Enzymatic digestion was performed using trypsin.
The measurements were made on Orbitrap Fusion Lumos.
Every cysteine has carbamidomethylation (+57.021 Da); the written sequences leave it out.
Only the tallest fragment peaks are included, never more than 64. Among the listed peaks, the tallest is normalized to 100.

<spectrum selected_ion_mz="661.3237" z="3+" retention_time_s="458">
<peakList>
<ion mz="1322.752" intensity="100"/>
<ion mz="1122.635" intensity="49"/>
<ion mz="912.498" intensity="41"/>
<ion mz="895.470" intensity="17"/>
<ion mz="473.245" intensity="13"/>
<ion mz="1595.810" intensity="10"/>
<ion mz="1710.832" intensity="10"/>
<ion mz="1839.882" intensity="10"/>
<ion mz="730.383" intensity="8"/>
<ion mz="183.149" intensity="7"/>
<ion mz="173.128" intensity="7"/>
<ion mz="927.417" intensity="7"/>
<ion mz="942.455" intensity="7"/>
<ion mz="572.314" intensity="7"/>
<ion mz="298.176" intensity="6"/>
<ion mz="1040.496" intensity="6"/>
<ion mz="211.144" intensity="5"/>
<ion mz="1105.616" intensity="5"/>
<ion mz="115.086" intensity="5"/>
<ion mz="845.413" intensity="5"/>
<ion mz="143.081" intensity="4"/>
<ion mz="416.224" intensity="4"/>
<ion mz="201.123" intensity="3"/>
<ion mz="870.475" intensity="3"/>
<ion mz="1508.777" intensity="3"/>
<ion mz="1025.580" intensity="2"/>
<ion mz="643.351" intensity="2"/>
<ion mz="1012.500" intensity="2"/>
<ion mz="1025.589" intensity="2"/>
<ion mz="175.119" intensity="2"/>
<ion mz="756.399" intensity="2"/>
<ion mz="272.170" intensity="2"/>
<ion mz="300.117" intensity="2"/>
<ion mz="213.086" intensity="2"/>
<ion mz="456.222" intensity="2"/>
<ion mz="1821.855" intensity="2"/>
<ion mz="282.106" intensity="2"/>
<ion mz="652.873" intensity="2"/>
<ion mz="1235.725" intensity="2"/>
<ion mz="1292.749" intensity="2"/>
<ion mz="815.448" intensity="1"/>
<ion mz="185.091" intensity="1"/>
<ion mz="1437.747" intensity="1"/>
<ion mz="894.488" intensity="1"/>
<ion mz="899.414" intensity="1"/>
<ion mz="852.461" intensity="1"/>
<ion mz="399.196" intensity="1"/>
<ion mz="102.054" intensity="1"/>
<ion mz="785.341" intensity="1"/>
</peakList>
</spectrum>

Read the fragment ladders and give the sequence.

Neutral precursor mass: 1980.949 Da, from m/z 661.3237 at charge 3+.

Here is the y series, read from the C-terminus and starting from water plus a proton (19.018):
y1 175.119: +156.101 = R
y? 416.224: +241.105 = residues left unassigned
y? 473.245: +57.021 = G
y? 572.314: +99.069 = V
y? 643.351: +71.037 = A
y? 730.383: +87.032 = S
y? 845.413: +115.030 = D
y? 942.455: +97.042 = P
y? 1437.747: +495.292 = residues left unassigned
y? 1508.777: +71.030 = A
y? 1595.810: +87.033 = S
y? 1710.832: +115.022 = D
y? 1839.882: +129.050 = E
The whole peptide (MH+) lies 142.07 above the last y ion, matching possibly A + A

b series read N-terminus first; origin at a proton (1.007):
b2 143.081: +142.074 = possibly A + A
b? 927.417: +784.336 = residues left unassigned
b? 1040.496: +113.079 = L/I

Given the precursor mass, the b ion at 927.417 and the y ion at 1437.747 break bonds that are 382.20 apart: residues left unassigned

Putting the steps together: <gap 142.074>EDSA<gap 382.20>LPDSAVG<gap 241.105>R. This is not a full sequence. L is written for L/I.

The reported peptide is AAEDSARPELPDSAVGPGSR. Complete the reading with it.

AA accounts for the 142.074 gap (calc. 142.074).
RPE accounts for the 382.20 gap (calc. 382.196).
PGS accounts for the 241.105 gap (calc. 241.106).
The whole peptide comes to 1980.950 Da, against 1980.949 measured.

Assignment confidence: 99%
Peak annotations:
imm(E) 102.054
a2 115.086
b2 143.081
y1 175.119
internal PDS-18 282.106
internal PDS 300.117
y4-17 399.196
y4 416.224
y5-17 456.222
y5 473.245
y6 572.314
y7 643.351
y8 730.383
y9 845.413
a9 899.414
b9 927.417
y10 942.455
a10 1012.500
b10 1040.496
y14 1437.747
y15 1508.777
y16 1595.810
y17 1710.832
y18-18 1821.855
y18 1839.882